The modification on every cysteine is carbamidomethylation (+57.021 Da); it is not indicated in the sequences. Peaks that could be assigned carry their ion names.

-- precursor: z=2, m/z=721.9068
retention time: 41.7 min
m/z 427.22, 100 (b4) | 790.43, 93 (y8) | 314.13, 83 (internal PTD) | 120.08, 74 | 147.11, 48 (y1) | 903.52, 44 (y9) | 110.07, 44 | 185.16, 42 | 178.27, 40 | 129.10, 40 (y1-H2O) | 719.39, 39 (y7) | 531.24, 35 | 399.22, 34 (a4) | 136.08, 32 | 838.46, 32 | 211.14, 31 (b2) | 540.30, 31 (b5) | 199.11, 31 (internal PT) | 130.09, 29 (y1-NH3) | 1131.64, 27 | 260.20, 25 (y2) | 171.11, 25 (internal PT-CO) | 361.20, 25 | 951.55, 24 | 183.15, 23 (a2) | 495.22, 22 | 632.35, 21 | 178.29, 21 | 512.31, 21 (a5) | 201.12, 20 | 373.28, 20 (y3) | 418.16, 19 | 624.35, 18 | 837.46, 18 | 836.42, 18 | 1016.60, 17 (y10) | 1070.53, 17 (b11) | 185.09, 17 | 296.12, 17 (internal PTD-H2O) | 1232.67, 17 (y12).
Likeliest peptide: IPTDLIASSGDIIK
Confidence in the match: secure
Molecular formula: C64H111N15O22
Monoisotopic mass: 1441.8028 Da
Error: -2.6 ppm
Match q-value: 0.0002
Source protein: Dystroglycan 1 (DAG1, Q14118)
Organism: Homo sapiens
Specificity: one end was not made by the enzyme

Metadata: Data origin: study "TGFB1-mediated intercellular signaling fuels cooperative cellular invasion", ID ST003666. Sample: Homo sapiens. Experimental condition: material: conditioned medium; strain: leader subpopulation. Digestion: trypsin. The peptide ions were fragmented by HCD; the mass spectrometer was Thermo Orbitrap Fusion Lumos Tribrid.